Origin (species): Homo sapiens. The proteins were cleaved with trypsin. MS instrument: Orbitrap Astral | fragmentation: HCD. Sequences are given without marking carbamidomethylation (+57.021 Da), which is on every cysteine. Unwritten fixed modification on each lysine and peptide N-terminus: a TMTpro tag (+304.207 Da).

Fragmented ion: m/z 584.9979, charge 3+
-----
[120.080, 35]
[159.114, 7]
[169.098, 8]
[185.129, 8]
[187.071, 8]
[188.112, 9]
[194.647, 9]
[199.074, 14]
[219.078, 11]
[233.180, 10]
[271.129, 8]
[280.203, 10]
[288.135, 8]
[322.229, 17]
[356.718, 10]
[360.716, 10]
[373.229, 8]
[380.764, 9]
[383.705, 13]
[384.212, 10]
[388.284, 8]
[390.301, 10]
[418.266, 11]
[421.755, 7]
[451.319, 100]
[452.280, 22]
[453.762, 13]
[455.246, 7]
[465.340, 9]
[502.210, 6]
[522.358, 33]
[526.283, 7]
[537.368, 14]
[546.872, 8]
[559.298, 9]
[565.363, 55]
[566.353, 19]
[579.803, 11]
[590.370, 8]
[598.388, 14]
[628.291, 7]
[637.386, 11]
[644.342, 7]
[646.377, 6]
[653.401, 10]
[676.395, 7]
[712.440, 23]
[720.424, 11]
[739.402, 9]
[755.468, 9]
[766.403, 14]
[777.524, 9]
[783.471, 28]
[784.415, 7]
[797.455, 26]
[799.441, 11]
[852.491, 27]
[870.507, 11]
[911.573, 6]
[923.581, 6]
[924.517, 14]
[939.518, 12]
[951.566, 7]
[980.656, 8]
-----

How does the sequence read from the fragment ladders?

The 3+ precursor ion, m/z 584.9979, has neutral mass 1751.972 Da.

Starting from water plus a proton (19.018), the y series reads from the C-terminus:
y1 451.319: +432.301 = K(+304.21)
y2 566.353: +115.034 = D
y3 637.386: +71.033 = A
y4 784.415: +147.029 = M(+15.99)
Interval from the last y ion to the full peptide (MH+): 968.56 = an unresolved gap

b ions in order from the N-terminus, measured from a proton (1.007):
b1 452.280: +451.273 = F with the terminal +304.21
b2 565.363: +113.083 = L/I
b3 712.440: +147.077 = F
b4 783.471: +71.031 = A
b5 870.507: +87.036 = S

b 870.507 plus y 784.415 differs from the neutral mass plus two protons by 99.06 = V

The matching peptide is FLFASVM[Oxidation]ADK; 1751.978 Da is its calculated mass. The mass differences alone cannot distinguish L from I.

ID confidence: 99%
Explained peaks: 120.080 is imm(F) | 187.071 is AD internal | 219.078 is M[Oxidation]A internal | 383.705 is y4-H2O 2+ | 451.319 is y1 | 452.280 is b1 | 537.368 is a2 | 565.363 is b2 | 566.353 is y2 | 637.386 is y3 | 712.440 is b3 | 720.424 is y4-CH4SO | 766.403 is y4-H2O | 783.471 is b4 | 784.415 is y4 | 852.491 is b5-H2O | 870.507 is b5 | 951.566 is b6-H2O